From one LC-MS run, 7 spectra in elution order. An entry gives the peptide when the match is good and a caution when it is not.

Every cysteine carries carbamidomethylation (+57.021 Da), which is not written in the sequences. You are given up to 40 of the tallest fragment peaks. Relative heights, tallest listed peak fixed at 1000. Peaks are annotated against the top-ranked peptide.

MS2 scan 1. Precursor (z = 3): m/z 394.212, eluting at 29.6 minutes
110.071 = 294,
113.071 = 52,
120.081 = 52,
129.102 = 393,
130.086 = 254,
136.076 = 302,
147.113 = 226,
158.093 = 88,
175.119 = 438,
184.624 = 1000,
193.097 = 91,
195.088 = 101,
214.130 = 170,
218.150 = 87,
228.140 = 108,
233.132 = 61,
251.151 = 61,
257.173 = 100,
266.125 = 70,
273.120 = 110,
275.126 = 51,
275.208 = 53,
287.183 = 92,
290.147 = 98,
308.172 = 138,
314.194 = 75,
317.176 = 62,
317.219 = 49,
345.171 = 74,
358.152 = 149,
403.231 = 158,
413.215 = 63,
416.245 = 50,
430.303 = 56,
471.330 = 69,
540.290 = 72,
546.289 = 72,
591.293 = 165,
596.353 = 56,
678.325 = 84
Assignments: {"147.113": "y1 +K", "596.353": "y5", "129.102": "y1-H2O", "130.086": "y1-NH3", "110.071": "H immonium", "120.081": "F immonium"}
Peptide candidates:
  VNSFHHQALK	60%
Precursor neutral mass: 1179.614 Da

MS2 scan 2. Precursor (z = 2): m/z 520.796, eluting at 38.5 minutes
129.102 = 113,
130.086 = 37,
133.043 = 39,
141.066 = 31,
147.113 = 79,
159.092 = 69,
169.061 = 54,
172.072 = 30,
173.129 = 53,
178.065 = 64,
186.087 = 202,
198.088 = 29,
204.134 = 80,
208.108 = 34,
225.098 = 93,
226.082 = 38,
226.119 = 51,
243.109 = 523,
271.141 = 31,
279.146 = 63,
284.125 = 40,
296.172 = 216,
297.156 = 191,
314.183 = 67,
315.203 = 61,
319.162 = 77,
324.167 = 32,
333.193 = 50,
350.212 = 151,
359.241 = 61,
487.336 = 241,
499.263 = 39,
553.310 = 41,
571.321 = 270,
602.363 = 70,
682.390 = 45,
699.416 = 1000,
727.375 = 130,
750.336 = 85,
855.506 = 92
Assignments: {"147.113": "y1 +K", "487.336": "y4 +AIR", "602.363": "y5 +D", "699.416": "y6 +P", "350.212": "y6 2+", "855.506": "y8 +GV", "186.087": "b2 +AN", "243.109": "b3 +G", "129.102": "y1-H2O", "130.086": "y1-NH3", "682.390": "y6-NH3", "169.061": "b2-NH3", "225.098": "b3-H2O", "226.082": "b3-NH3", "324.167": "b4-H2O", "172.072": "internal NG", "271.141": "internal NGV", "284.125": "internal PDA", "553.310": "internal PDAIR"}
Peptide candidates:
  ANGVPDAIRK	99%
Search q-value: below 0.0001; Source protein: Small ribosomal subunit protein uS5 (rpsE, Q8RIH3); Precursor neutral mass: 1039.577 Da

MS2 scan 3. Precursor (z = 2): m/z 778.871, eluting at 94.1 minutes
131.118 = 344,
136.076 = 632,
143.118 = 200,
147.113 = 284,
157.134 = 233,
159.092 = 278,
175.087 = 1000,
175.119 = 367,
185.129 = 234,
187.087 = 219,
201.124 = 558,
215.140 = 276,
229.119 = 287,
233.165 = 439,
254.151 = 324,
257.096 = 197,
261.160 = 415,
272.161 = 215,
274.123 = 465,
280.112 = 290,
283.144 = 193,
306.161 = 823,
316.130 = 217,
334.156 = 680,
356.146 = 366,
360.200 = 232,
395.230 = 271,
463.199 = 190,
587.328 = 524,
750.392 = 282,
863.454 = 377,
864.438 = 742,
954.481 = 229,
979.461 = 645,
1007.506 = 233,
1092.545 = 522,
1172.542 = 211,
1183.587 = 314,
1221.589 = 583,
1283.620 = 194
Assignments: {"147.113": "y1 +K", "395.230": "y3 +FT", "863.454": "y7", "1007.506": "y9 +GS", "1283.620": "y11 +FE", "274.123": "b2 +IC"}
Peptide candidates:
  ICFEGSPEEIFTK	90%
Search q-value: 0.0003; Source protein: ABC transporter, ATP-binding protein (HMPREF0397_1558, D5REC3); Precursor neutral mass: 1555.727 Da
Likely also present: FWEIDNYGGIGQR [z=2] - y1 175.119, b2 334.156, y3 360.200, b3 463.199, y6 587.328, y7 750.392, y8 864.438, y9 979.461, y10 1092.545, y11 1221.589

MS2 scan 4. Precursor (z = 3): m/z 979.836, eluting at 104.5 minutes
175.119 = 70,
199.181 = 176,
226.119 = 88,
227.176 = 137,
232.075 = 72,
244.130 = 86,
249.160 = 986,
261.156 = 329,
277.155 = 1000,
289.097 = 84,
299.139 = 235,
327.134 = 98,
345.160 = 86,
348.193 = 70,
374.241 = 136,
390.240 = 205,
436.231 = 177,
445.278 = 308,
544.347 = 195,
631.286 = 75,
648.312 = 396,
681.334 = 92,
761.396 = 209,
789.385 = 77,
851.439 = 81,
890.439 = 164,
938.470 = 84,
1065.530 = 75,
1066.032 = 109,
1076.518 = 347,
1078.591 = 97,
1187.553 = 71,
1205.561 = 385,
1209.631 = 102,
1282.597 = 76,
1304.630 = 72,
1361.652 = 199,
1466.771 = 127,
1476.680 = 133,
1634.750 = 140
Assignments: {"261.156": "y2 +NK", "374.241": "y3 +I", "445.278": "y4 +A", "544.347": "y5 +V", "1078.591": "y10", "1209.631": "y11 +M", "1466.771": "y14 +SGI", "277.155": "b2 +LY", "390.240": "b3 +I", "244.130": "y2-NH3", "1065.530": "y21-NH3 2+", "249.160": "a2", "232.075": "internal AC", "289.097": "internal ACG", "345.160": "internal IAC", "348.193": "internal YIA", "1066.032": "y21-NH3 2+ isotope"}
Peptide candidates:
  LYIACGISGATQHVSGIMGSNYIVAINK	90%
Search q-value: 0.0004; Precursor neutral mass: 2936.486 Da

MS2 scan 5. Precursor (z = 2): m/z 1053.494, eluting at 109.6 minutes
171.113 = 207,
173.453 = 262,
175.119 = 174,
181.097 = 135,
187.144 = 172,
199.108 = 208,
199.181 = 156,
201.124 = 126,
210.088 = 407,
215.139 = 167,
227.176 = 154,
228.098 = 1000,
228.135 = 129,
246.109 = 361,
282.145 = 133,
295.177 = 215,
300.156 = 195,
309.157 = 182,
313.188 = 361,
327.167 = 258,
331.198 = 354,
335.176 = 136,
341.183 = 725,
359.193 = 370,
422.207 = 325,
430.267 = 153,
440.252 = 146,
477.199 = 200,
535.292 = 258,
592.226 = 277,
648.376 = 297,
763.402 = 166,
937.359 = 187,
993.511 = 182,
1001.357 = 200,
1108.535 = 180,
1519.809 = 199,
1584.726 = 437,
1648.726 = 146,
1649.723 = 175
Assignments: {"335.176": "y3 +GMK", "422.207": "y4 +S", "535.292": "y5 +L", "648.376": "y6 +I", "763.402": "y7 +D", "1648.726": "y14", "246.109": "b3 +GST", "359.193": "b4 +I", "993.511": "y9-CH4SO", "1108.535": "y10-CH4SO", "1584.726": "y14-CH4SO", "228.098": "b3-H2O", "341.183": "b4-H2O", "440.252": "b5-H2O", "331.198": "a4", "477.199": "internal PTYD", "592.226": "internal PTYDD", "1649.723": "y14 isotope"}
Peptide candidates:
  GSTIVPTYDDM[Oxidation]FDILSGMK	90%
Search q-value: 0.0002; Source protein: LUD domain-containing protein (HMPREF0397_1652, D5REL7); Precursor neutral mass: 2104.973 Da

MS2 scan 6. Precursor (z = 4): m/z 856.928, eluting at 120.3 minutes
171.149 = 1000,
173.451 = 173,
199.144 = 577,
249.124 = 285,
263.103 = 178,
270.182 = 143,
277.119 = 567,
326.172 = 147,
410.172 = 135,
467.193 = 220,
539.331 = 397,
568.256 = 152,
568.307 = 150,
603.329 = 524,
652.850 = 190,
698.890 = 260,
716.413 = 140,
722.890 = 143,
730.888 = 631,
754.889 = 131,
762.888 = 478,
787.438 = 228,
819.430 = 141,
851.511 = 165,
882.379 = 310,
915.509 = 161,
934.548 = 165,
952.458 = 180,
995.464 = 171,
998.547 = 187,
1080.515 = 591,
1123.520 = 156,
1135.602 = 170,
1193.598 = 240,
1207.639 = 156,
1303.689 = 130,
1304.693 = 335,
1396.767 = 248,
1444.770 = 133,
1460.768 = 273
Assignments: {"603.329": "y5", "716.413": "y6 +L", "915.509": "y8 +QA", "762.888": "y13 2+", "819.430": "y14 2+ +I", "199.144": "b2 +VV", "270.182": "b3 +A", "952.458": "b9", "1080.515": "b10 +Q", "1193.598": "b11 +I", "539.331": "y5-CH4SO", "851.511": "y8-CH4SO", "998.547": "y9-CH4SO", "1135.602": "y10-CH4SO", "1460.768": "y13-CH4SO", "730.888": "y13-CH4SO 2+", "171.149": "a2", "263.103": "internal FD", "326.172": "internal DIP", "410.172": "internal FFD", "467.193": "internal GFFD"}
Peptide candidates:
  VVAMDLHADQIQGFFDIPLDHM[Oxidation]QALPLM[Oxidation]AR	90%
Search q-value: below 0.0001; Source protein: Ribose-phosphate pyrophosphokinase (prs, Q8RHM2); Precursor neutral mass: 3423.683 Da

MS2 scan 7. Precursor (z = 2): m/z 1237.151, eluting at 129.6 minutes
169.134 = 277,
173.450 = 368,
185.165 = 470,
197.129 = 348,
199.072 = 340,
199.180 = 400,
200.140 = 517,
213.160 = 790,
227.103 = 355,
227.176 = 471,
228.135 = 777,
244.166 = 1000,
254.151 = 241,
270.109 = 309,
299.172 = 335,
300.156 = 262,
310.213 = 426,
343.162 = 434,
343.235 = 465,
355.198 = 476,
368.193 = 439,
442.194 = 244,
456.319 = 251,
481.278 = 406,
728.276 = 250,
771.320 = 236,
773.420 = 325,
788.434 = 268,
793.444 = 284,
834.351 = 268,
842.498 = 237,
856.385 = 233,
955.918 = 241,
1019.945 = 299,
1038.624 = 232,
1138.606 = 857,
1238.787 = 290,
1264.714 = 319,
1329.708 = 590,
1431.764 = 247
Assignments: {"1431.764": "y12", "773.420": "y13 2+ +N", "228.135": "b2 +NI", "299.172": "b3 +A", "368.193": "b4-H2O", "481.278": "b5-H2O", "200.140": "a2"}
Peptide candidates:
  NIASLIMNANPFTLGHQYLVEK	60%
Precursor neutral mass: 2472.287 Da

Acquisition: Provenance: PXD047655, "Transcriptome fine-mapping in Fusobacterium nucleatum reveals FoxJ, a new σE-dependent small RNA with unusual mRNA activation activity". The sample was taken from Fusobacterium nucleatum subsp. nucleatum ATCC 23726. Gel band excision with in-gel trypsin digestion, or reduction/alkylation, acetone precipitation, Lys-C/trypsin digestion of total protein; nanoLC-MS/MS on Orbitrap Fusion ETD with EASY-nLC 1000; MaxQuant label-free quantification. Sample conditions: strain: ATCC 23726; material: cells; genome: NZ_CP028109.1. Digestion of the proteins employed trypsin. Instrument: Orbitrap Fusion (fragmentation by HCD).